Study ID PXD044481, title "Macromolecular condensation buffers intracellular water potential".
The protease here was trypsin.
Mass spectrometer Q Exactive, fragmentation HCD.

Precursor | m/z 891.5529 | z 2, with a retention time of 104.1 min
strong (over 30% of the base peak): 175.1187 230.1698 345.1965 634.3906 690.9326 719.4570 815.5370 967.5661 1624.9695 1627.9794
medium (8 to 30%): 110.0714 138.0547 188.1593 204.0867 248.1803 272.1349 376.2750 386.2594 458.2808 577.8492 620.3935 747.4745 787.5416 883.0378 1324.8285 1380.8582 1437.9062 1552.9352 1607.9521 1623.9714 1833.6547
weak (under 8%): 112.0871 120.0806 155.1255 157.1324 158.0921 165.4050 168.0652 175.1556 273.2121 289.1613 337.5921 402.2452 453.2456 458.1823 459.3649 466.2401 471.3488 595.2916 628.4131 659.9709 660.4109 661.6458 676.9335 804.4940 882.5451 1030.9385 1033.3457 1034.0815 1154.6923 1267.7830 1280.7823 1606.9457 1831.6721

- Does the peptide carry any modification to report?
  Yes. Modification(s): a TMT 6/10/11-plex tag on the N-terminus and a TMT 6/10/11-plex tag on K3.

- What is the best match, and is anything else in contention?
  (tmt)-DLK(tmt)PQNLLINR
Chance of being right: 0.99

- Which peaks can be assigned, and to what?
  230.1698: intact tag, 719.4570: y10^2, 967.5661: y8, 175.1187: y1, 634.3906: b7^2, 345.1965: b1, 815.5370: b3, 690.9326: b8^2, 883.0378: prec-NH3^2, 577.8492: b6^2, 1437.9062: y10, 787.5416: a3, 458.2808: b2, 272.1349: y2-NH3, 747.4745: b9^2, 1324.8285: y9, 1380.8582: b8, 289.1613: y2, 471.3488: internal LK(tmt), 158.0921: y1-NH3, 112.0871: R-NH3 immonium, 1267.7830: b7, 804.4940: b10^2, 402.2452: y3, 882.5451: prec-H2O^2, 628.4131: y5, 453.2456: internal PQNL, 1154.6923: b6

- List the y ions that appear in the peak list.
  y1, y2, y3, y5, y8, y9 and y10.